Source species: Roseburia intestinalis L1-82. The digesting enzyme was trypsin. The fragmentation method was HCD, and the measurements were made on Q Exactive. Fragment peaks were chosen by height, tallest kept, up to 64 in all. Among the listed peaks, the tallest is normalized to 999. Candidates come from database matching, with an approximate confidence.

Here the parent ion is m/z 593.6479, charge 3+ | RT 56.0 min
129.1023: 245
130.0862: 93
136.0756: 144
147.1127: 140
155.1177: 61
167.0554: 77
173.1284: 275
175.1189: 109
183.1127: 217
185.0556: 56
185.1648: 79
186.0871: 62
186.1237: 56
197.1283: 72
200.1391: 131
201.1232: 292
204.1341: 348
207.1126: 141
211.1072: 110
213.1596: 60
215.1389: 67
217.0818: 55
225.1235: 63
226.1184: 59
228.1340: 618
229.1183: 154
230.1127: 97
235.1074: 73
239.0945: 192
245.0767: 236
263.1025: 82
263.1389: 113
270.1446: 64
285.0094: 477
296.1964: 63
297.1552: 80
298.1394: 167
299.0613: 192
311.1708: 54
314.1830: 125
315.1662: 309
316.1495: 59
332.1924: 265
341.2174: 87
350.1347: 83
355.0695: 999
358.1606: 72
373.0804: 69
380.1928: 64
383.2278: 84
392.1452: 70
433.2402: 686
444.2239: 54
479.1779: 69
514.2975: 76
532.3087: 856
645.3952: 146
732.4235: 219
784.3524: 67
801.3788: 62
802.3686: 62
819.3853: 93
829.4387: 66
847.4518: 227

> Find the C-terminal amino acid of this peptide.
Lysine (K).

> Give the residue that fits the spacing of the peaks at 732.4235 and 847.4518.
Peak-to-peak difference 115.0283; matches aspartate (D), residue mass 115.0269.

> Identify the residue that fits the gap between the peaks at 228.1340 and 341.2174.
The gap equals 113.0834 and corresponds to leucine or isoleucine (L/I), which has a residue mass of 113.0841.

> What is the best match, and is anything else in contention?
LNLSFDELDSIVTQGK
Match confidence: firm
Alternative assignments: none close

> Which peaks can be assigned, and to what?
147.1127 = y1 | 204.1341 = y2 | 332.1924 = y3 | 433.2402 = y4 | 532.3087 = y5 | 645.3952 = y6 | 732.4235 = y7 | 847.4518 = y8 | 228.1340 = b2 | 341.2174 = b3 | 819.3853 = b7 | 129.1023 = y1-H2O | 130.0862 = y1-NH3 | 186.1237 = y2-H2O | 314.1830 = y3-H2O | 315.1662 = y3-NH3 | 514.2975 = y5-H2O | 829.4387 = y8-H2O | 211.1072 = b2-NH3 | 801.3788 = b7-H2O | 802.3686 = b7-NH3 | 200.1391 = a2 | 173.1284 = internal LS-CO | 183.1127 = internal LS-H2O | 185.1648 = internal IV-CO | 186.0871 = internal QG | 201.1232 = internal LS | 207.1126 = internal SF-CO | 213.1596 = internal IV | 217.0818 = internal DE-CO | 229.1183 = internal LD | 230.1127 = internal TQ | 235.1074 = internal SF | 245.0767 = internal DE | 263.1025 = internal FD | 298.1394 = internal LDS-H2O | 316.1495 = internal LDS | 350.1347 = internal SFD | 358.1606 = internal DEL | 392.1452 = internal FDE | 479.1779 = internal SFDE

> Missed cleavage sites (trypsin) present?
No site was missed.

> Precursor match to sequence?
The calculated m/z comes out at 593.6439, for an error of +6.8 ppm.

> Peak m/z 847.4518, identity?
m/z 847.4518 corresponds to y8, i.e. the last 8 residues (DSIVTQGK), charge 1+.

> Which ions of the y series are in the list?
y1, y2, y3, y4, y5, y6, y7 and y8.